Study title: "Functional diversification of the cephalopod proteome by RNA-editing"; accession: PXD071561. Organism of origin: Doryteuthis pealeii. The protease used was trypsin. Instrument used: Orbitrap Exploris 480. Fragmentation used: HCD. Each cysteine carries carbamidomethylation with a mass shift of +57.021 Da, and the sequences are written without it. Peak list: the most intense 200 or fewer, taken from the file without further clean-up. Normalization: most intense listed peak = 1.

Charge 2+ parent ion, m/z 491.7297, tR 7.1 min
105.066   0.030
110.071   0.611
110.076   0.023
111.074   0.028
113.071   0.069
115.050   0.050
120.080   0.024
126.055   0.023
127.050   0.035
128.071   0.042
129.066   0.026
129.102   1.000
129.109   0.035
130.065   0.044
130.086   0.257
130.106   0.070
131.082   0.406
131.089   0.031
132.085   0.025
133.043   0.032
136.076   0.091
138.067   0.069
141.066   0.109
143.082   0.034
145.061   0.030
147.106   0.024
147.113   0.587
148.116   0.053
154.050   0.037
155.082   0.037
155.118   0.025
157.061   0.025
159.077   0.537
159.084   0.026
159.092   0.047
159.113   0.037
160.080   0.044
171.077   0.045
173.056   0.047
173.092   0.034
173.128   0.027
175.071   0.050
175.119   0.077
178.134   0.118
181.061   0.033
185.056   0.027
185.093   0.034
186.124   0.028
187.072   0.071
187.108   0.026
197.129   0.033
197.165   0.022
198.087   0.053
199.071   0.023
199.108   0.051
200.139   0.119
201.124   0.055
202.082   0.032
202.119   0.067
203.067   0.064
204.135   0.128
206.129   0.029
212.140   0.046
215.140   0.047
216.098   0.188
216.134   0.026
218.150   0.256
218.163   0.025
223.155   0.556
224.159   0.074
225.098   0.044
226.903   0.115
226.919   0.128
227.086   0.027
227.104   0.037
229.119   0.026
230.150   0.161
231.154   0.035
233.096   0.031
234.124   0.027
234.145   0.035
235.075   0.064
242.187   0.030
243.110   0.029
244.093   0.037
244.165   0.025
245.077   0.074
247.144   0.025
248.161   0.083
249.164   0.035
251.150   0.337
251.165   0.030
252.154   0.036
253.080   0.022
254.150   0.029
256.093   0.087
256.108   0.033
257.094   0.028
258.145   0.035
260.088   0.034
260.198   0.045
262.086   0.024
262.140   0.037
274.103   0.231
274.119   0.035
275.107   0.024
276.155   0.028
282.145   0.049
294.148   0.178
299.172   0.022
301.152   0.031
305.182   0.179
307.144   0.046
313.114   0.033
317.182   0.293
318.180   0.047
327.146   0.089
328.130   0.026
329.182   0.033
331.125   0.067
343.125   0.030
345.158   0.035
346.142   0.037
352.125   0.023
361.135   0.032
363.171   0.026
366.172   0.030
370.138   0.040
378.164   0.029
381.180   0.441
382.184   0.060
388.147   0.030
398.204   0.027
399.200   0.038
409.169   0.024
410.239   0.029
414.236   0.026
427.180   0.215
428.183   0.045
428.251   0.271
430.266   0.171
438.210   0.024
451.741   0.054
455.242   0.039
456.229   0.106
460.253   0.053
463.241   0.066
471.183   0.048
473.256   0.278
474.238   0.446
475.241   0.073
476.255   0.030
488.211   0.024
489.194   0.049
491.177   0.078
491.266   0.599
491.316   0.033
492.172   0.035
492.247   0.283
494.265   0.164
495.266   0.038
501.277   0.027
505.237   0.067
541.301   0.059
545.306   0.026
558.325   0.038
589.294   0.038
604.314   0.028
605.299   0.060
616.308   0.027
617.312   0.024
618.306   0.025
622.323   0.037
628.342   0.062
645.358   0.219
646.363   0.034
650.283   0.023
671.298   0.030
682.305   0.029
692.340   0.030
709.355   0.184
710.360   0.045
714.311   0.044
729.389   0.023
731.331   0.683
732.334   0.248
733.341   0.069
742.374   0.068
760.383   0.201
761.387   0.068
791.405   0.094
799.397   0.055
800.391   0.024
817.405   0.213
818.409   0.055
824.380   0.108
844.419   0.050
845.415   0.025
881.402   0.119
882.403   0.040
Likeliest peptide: TGDSQISM[Oxidation]K
Probability: 0.99
PTMs: oxidation on M8
Molecular formula: C38H67N11O17S
Theoretical neutral mass: 981.4437 Da
Precursor error: +1.2 ppm
Bond coverage: 8 of 8
From protein: 70 kDa neurofilament protein (Q01241)
Position in protein: 483-491
Precursor neutral mass: 981.445 Da
Specificity: one end was not made by the enzyme
Order not fixed by the main ion series: none
Ions assigned: [(129.102, "y1-H2O"), (147.113, "y1"), (159.077, "b2"), (381.180, "y3"), (131.082, "a2"), (317.182, "y3-CH4SO"), (130.086, "y1-NH3"), (274.103, "b3"), (645.358, "y6-CH4SO"), (817.405, "y8-CH4SO"), (760.383, "y7-CH4SO"), (709.355, "y6"), (294.148, "y2"), (430.266, "y4-CH4SO"), (494.265, "y4"), (230.150, "y2-CH4SO"), (881.402, "y8"), (141.066, "b2-H2O"), (824.380, "y7"), (256.093, "b3-H2O"), (761.387, "y7-CH4SO isotope"), (331.125, "int DSQ"), (382.184, "y3 isotope"), (605.299, "y5-NH3"), (818.409, "y8-CH4SO isotope"), (148.116, "y1 isotope"), (489.194, "b5"), (471.183, "b5-H2O"), (710.360, "y6 isotope"), (882.403, "y8 isotope"), (558.325, "y5-CH4SO"), (495.266, "y4 isotope"), (622.323, "y5"), (231.154, "y2-CH4SO isotope"), (260.088, "int GDS"), (646.363, "y6-CH4SO isotope"), (313.114, "int DSQ-H2O"), (329.182, "int SQI"), (361.135, "b4"), (131.089, "y1-NH3 isotope"), (343.125, "b4-H2O"), (476.255, "y4-H2O"), (388.147, "int GDSQ"), (671.298, "b7-H2O"), (604.314, "y5-H2O"), (257.094, "b3-H2O isotope"), (363.171, "y3-H2O"), (132.085, "a2 isotope"), (275.107, "b3 isotope")]